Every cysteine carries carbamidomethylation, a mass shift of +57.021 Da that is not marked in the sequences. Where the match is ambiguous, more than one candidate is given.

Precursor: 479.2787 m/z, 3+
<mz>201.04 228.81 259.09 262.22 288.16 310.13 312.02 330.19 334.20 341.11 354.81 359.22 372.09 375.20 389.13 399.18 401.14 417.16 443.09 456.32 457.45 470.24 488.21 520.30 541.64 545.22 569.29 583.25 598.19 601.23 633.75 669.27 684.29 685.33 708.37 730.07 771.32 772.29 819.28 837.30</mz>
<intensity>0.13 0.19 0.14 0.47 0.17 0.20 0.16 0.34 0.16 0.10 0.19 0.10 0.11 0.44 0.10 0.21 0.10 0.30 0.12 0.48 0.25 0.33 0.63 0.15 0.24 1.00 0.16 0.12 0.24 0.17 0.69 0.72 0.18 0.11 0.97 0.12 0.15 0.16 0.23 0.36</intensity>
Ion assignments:
mz,ion
310.13,y2+
520.30,y4+
334.20,y5++
541.64,y8++
598.19,y9++
399.18,y9+++
633.75,y10++
669.27,y11++
456.32,b5+
Putative peptide: VAALTDK[Butyryl]FPLYK [0.65]; other [0.35]

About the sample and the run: The sample derives from Bacillus subtilis subsp. subtilis NCIB 3610 = ATCC 6051 = DSM 10. Sample details: strain: NCIB 3610; material: pellicle biofilm cells; time: 28 h. The enzyme used for digestion was trypsin. Fragmentation = HCD. Fragments were measured at unit resolution, so match them within 0.5 m/z.